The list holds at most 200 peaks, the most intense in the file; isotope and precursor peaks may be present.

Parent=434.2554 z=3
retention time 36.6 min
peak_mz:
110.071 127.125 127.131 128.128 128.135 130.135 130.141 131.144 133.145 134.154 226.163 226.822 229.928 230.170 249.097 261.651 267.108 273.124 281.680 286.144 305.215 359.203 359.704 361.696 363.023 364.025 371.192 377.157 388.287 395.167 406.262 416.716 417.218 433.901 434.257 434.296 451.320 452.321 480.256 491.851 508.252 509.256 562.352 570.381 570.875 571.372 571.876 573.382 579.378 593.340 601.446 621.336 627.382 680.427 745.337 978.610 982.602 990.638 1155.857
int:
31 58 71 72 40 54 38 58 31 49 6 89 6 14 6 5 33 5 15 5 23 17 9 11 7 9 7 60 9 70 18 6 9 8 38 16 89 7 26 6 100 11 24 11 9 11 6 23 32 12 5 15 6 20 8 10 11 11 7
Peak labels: 451.32 y1, 226.16 y1++, 579.38 y2, 680.43 y3, 267.11 b2, 395.17 b3, 508.25 b4, 621.34 b5, 361.70 b6++, 562.35 y2-NH3, 281.68 y2-NH3++, 249.10 b2-H2O, 377.16 b3-H2O, 416.72 b7-H2O++, 480.26 a4, 593.34 a5, 434.26 precursor+++, 371.19 int. EQL, 110.07 imm(H), 305.22 tag ion, 127.13 reporter, 127.13 reporter, 128.13 reporter, 128.14 reporter, 130.14 reporter, 130.14 reporter, 131.14 reporter, 133.15 reporter, 134.15 reporter, 452.32 y1 M+1, 509.26 b4 M+1
Potential peptides:
  HEQLITQK(+304.21) (0.99)
Elemental formula: C51[13C]7H98N14[15N]2O17 | Theoretical neutral mass: 1299.7471 Da | Precursor error: -2.1 ppm | Matched intensity: 76% | Bonds covered: 6 of 7 | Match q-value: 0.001 | Measured neutral mass: 1299.744 Da

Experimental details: Peptides were produced with trypsin as the protease. MS instrument: Orbitrap Fusion Lumos.